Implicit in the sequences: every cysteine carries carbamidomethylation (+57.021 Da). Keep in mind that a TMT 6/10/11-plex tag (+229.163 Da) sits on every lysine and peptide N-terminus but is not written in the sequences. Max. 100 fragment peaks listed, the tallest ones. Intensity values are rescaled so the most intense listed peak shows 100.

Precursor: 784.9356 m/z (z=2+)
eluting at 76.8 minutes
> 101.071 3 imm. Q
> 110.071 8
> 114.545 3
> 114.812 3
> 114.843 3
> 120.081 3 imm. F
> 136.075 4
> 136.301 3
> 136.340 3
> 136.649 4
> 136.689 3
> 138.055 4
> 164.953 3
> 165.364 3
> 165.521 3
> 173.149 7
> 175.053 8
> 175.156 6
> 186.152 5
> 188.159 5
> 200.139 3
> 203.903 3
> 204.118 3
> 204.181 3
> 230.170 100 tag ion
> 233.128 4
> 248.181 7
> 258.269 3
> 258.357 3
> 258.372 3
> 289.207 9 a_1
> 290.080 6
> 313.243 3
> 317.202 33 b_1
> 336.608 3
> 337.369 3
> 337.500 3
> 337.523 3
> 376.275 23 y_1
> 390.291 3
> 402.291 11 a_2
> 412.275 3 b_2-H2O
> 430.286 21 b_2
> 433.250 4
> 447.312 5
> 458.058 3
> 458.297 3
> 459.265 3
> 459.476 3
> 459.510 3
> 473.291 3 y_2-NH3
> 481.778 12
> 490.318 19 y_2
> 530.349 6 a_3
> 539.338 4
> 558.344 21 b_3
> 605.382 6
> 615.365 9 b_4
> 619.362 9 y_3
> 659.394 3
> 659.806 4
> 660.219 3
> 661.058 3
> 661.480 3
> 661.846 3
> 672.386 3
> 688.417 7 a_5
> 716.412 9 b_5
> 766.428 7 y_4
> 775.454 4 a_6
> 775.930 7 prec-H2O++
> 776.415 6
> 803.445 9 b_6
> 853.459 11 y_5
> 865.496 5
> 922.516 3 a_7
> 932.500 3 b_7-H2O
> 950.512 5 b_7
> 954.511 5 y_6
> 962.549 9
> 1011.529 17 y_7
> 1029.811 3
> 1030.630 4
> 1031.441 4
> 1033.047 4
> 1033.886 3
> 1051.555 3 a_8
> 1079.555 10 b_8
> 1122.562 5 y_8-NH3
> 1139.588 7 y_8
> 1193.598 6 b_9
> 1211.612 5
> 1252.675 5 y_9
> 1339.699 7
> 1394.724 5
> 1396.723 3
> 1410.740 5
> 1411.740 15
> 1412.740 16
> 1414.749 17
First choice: SLQGTSFENK, probability 99%
Mods: only the fixed ones
Precursor error: -2.9 ppm
Matched intensity: 56%
Order not shown by the fragments: none

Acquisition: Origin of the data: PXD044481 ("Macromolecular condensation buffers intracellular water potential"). Source species: Mus musculus. Experimental condition: material: primary lung fibroblasts; tmt channels: control, hypoosmotic, hyperosmotic, low temperature, high temperature (duplicates) mixed in one run. Cleaved with trypsin. Run on Q Exactive, fragmented with HCD.